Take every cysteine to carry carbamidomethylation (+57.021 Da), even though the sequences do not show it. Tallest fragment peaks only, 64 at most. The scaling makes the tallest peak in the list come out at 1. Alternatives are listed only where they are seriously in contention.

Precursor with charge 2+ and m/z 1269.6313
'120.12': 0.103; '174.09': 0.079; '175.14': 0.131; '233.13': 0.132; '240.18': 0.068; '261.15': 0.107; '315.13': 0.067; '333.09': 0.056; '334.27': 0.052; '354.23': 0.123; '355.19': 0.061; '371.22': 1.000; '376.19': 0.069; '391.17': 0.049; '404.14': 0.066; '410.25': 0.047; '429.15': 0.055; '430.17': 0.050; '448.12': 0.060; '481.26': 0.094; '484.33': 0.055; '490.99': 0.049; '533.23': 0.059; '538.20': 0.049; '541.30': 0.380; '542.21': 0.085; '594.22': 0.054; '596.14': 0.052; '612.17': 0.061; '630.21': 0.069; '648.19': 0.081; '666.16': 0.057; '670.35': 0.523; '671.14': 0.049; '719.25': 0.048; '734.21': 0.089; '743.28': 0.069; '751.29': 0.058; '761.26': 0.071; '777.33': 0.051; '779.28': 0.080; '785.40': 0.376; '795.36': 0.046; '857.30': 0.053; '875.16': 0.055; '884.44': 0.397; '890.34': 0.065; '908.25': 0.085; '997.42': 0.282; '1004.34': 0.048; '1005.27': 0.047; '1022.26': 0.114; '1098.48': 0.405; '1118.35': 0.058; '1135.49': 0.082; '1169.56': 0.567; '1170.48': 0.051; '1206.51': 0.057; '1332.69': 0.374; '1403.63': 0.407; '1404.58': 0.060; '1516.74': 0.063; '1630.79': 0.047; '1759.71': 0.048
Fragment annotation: 175.14 -> y1 +R | 371.22 -> y3 +PV | 484.33 -> y4 +I | 541.30 -> y5 +G | 670.35 -> y6 +E | 785.40 -> y7 +D | 884.44 -> y8 +V | 997.42 -> y9 +L | 1098.48 -> y10 +T | 1169.56 -> y11 +A | 1332.69 -> y12 +Y | 1403.63 -> y13 +A | 1516.74 -> y14 +L | 1630.79 -> y15 +N | 261.15 -> b2 +LF | 376.19 -> b3 +D | 594.22 -> b4 +W[Dioxidation] | 779.28 -> b7 +GGA | 908.25 -> b8 +E | 1022.26 -> b9 +N | 1135.49 -> b10 +L | 1206.51 -> b11 +A | 354.23 -> y3-NH3 | 761.26 -> b7-H2O | 890.34 -> b8-H2O | 1004.34 -> b9-H2O | 1118.35 -> b10-NH3 | 233.13 -> a2 | 751.29 -> a7 | 120.12 -> Imm-F | 542.21 -> y5 isotope | 1170.48 -> y11 isotope | 1404.58 -> y13 isotope
Top candidate: LFDW[Dioxidation]GGAENLAYATLVDEGIPVR - 85%
Chemical formula: C115H172N28O37 | Theoretical neutral mass: 2537.2438 Da | Precursor error: +1.7 ppm | Intensity explained: 78% | Bond coverage: 18 of 22 | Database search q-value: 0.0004 | Residues the ladder does not order: L1-F2, G5-A7, P21-V22

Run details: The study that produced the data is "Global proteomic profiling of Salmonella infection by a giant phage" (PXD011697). Source species: Salmonella phage SPN3US. The proteins underwent trypsin digestion. Recorded on Orbitrap Fusion Lumos. Low-resolution MS/MS; allow 0.5 m/z on fragment masses.